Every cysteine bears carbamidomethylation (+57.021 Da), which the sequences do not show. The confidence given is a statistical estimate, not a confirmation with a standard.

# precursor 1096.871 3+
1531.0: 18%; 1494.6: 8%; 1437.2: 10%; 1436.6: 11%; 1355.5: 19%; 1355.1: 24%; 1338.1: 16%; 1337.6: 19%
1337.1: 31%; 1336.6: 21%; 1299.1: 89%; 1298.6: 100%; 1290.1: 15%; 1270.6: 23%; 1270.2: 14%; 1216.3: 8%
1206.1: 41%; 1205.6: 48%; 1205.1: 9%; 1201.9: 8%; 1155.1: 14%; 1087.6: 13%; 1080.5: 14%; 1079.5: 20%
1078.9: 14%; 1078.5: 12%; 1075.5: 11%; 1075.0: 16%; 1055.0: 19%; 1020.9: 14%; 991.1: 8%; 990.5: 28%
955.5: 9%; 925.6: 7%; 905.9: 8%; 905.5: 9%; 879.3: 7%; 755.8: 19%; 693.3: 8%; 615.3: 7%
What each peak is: y_13^2 = 755.8 | y_16^2 +VTV = 905.5 | y_18^2 +AV = 990.5 | y_19^2 +E = 1055.0 | y_21^2 +VT = 1155.1 | y_22^2 +T = 1205.6 | y_23^2 +E = 1270.2 | y_24^2 +G = 1298.6 | y_25^2 +L = 1355.1 | y_26^2 +Y = 1436.6 | y_27^2 +D = 1494.6 | b_6 = 693.3 | b_8 +GE = 879.3 | b_10 +TV = 1079.5 | b_10 M+1 = 1080.5
Match: TAEDYLGETVTEAVVTVPAYFN[+0.9840]DAQRQATK (prob. 0.30); else TAEDYLGETVTEAVVTVPAYFNDAQ[+0.9840]RQATK (prob. 0.30); else TAEDYLGETVTEAVVTVPAYFNDAQRQ[+0.9840]ATK (prob. 0.25)
Organism: Acidithiobacillus caldus
Precursor neutral mass: 3287.591 Da

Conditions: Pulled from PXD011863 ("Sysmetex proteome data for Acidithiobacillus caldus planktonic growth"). Derived from Acidithiobacillus caldus. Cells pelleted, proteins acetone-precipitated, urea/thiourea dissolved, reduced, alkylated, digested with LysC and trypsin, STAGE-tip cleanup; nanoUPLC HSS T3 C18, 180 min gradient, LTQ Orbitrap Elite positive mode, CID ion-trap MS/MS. Conditions of this sample: material: planktonic cells. Proteins were cut into peptides with trypsin. Data acquired on LTQ Orbitrap Elite. Low-resolution MS/MS; allow 0.5 m/z on fragment masses.